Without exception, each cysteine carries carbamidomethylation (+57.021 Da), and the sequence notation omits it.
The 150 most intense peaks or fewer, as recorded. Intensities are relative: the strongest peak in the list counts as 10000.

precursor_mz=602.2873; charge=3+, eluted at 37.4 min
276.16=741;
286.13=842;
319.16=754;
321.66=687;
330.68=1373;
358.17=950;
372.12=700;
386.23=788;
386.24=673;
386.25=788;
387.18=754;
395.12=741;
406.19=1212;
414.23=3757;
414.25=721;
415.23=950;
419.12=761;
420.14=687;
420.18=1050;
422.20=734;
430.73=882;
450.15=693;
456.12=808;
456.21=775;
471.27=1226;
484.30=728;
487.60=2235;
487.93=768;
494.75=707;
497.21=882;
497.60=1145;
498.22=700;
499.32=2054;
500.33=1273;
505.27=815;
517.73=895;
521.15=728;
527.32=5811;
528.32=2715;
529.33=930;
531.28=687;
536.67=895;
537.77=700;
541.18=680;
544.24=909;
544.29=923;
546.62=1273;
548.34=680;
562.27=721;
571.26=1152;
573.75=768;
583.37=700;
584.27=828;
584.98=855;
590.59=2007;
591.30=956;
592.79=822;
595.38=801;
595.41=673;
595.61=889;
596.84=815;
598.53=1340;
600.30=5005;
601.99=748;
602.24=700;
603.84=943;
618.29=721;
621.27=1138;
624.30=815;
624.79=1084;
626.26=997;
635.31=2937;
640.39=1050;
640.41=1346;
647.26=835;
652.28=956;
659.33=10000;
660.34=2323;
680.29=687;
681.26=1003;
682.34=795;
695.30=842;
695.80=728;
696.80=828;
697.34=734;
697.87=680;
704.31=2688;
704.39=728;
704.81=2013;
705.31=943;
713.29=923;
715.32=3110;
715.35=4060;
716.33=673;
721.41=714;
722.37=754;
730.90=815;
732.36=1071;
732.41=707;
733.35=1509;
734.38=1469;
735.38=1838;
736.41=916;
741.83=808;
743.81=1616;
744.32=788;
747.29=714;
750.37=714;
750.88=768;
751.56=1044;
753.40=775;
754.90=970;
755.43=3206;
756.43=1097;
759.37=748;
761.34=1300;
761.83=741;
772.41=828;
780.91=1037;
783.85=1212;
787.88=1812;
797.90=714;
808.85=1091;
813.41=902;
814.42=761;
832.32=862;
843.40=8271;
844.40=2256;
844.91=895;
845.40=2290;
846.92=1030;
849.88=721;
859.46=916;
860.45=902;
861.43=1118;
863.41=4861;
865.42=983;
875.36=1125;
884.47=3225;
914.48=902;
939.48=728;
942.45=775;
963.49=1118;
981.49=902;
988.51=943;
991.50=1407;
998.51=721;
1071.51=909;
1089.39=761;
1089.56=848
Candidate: RGSIGEN[+0.9840]QVEVMVEEK - probable
Modifications: deamidation on N7 | Theoretical neutral mass: 1803.8673 Da | Bonds covered: 9 of 15
Peaks accounted for:
- b8, 843.40
- b6, 600.30
- y7, 863.41
- b7, 715.35
- y5, 635.31
- y7-H2O, 845.40
- b8+i, 844.40
- y6, 734.38
- b5, 471.27
- b7²⁺, 358.17
- b10, 1071.51
- a4, 386.25
- b9, 942.45
- y3-H2O, 387.18
- y2, 276.16
- b8²⁺, 422.20
- b7-H2O, 697.34
- b4, 414.25
- y5-NH3, 618.29

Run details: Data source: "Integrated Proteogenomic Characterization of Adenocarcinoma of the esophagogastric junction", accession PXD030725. The material is from Homo sapiens. The sample: material: esophagogastric junction tissue. For digestion, trypsin was used. The peptides were measured on autoflex.